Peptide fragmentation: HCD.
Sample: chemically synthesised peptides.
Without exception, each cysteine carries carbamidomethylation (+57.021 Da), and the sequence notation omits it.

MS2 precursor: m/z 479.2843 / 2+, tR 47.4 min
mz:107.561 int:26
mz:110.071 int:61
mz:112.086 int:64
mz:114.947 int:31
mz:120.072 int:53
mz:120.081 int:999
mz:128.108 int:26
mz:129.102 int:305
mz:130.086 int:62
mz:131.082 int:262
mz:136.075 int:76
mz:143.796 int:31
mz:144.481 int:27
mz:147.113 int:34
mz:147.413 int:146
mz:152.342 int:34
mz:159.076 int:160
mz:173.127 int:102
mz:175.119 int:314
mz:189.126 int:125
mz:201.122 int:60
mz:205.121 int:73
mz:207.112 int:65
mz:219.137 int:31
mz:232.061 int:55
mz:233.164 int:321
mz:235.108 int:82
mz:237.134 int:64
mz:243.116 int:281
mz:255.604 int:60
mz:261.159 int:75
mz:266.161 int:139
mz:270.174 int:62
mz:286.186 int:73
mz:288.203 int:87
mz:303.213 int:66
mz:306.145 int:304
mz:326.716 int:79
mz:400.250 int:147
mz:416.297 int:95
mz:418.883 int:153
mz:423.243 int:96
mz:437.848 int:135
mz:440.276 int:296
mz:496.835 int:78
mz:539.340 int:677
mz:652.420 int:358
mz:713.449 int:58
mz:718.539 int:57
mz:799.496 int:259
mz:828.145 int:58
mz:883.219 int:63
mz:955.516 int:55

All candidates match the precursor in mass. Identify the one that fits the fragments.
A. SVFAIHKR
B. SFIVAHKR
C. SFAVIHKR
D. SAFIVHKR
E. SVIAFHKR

D, SAFIVHKR. Matched b and y ions: 3 for A, 4 for B, 7 for C, 11 for D and 3 for E.

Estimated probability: 99%
Peaks accounted for: {"110.071": "imm H", "112.086": "imm R-NH3", "120.081": "imm F", "131.082": "a2+", "159.076": "b2+", "175.119": "y1+", "233.164": "int(FI-CO)", "237.134": "int(VH)", "261.159": "int(FI)", "266.161": "int(HK)", "270.174": "y4++", "286.186": "y2-NH3+", "303.213": "y2+", "306.145": "b3+", "326.716": "y5++", "400.250": "y6++", "423.243": "y3-NH3+", "440.276": "y3+", "539.340": "y4+", "652.420": "y5+", "799.496": "y6+"}